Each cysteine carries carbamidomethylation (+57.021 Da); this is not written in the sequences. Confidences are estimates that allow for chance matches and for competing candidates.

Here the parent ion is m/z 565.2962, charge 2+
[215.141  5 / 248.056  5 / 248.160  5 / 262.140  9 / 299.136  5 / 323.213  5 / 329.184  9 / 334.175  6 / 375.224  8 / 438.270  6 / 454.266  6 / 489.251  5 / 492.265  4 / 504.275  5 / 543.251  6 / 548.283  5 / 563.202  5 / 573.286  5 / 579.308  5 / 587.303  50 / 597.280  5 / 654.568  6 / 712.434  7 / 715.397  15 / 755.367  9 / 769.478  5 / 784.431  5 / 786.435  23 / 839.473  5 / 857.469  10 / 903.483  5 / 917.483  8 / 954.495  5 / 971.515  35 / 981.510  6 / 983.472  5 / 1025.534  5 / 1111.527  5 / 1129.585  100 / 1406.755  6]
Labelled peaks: 262.140 y2 +DK | 375.224 y3 +L | 587.303 y5 +PD | 715.397 y6 +K | 786.435 y7 +A | 857.469 y8 +A | 971.515 y9 +N | 755.367 b8 | 983.472 b10 +LD | 954.495 y9-NH3 | 1025.534 y10-NH3 | 1129.585 precursor | 454.266 int KPDL
Best candidate: SANAAKPDLDK (confident, 99%)
Modified residues: none | Precursor mass error: +0.3 ppm | Bond coverage: 8 of 10 | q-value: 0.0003 | Precursor neutral mass: 1128.578 Da

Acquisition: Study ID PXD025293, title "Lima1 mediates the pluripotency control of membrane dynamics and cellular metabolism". Sample species: Mus musculus. Recorded for this sample: treatment: proximity-dependent biotinylation of Lima1 interactors; extract: anti-biotin antibody enrichment of biotinylated peptides. The peptides result from digestion with trypsin. Measured on timsTOF Pro. The software merged each recognised isotope cluster into one peak at charge 1.